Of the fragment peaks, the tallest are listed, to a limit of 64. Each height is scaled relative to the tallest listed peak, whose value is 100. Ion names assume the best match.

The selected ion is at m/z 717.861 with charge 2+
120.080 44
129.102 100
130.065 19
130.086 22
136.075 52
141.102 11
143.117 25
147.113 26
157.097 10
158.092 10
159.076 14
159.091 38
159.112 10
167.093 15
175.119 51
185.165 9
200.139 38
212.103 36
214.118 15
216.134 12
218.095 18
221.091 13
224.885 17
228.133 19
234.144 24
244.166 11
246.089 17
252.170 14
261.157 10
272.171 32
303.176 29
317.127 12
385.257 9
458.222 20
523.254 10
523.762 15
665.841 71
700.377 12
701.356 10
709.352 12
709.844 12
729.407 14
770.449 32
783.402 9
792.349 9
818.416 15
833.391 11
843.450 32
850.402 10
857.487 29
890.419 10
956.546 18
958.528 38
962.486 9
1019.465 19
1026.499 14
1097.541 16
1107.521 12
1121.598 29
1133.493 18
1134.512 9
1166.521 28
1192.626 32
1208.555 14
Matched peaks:
mz,ion
175.119,y1
272.171,y2
385.257,y3
729.407,y6
843.450,y7
956.546,y8
221.091,b2
158.092,y1-NH3
709.352,p-NH3++
136.075,imm. Y
Peptide candidates: {"YGEEINC[Propionamide]AVIPR": "about even"}

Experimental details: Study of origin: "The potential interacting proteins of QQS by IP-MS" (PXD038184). The sample was sourced from Arabidopsis thaliana. Sample details: material: anthers; time: flower stage 12-15; extract: immunoprecipitate. Digestion of the proteins employed trypsin. Acquired on LTQ with HCD.